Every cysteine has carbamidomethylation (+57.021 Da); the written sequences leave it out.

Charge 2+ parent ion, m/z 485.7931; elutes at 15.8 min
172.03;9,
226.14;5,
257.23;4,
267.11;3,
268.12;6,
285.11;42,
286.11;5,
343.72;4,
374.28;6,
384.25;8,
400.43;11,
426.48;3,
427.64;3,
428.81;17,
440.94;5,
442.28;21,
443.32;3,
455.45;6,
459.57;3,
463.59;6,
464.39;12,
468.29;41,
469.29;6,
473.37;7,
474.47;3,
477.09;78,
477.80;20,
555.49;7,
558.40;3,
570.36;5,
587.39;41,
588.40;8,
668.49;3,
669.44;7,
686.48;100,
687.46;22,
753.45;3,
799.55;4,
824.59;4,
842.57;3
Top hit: NGIVNVRAK
Match confidence: secure
Mods: none; Molecular formula: C41H75N15O12; Error: -0.3 ppm; Share of listed intensity explained: 72%; Bond coverage: 8 of 8; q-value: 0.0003; Taxon: Bacillus subtilis; Precursor neutral mass: 969.572 Da; Stretches of unproven order: none
Assigned peaks: b2 = 172.03, a3 = 257.23, b3-H2O = 267.11, b3-NH3 = 268.12, b3 = 285.11, y6++ = 343.72, y3 = 374.28, b4 = 384.25, y7++ = 400.43, y8++ = 428.81, y4 = 473.37, y4 13C = 474.47, precursor-H2O++ = 477.09, y5-NH3 = 570.36, y5 = 587.39, y5 13C = 588.40, y6-H2O = 668.49, y6-NH3 = 669.44, y6 = 686.48, y6 13C = 687.46, b7 = 753.45, y7 = 799.55, b8 = 824.59

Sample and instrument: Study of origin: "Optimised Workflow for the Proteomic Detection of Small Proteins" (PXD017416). The analysed material came from Bacillus subtilis subsp. subtilis str. 168. Sample conditions: strain: 168 trp+; material: cells; extract: Lys-C digest; method: LTQ Orbitrap Elite, CID. The fragmentation method was CID. Fragment masses are of low resolution, good to about 0.5 m/z.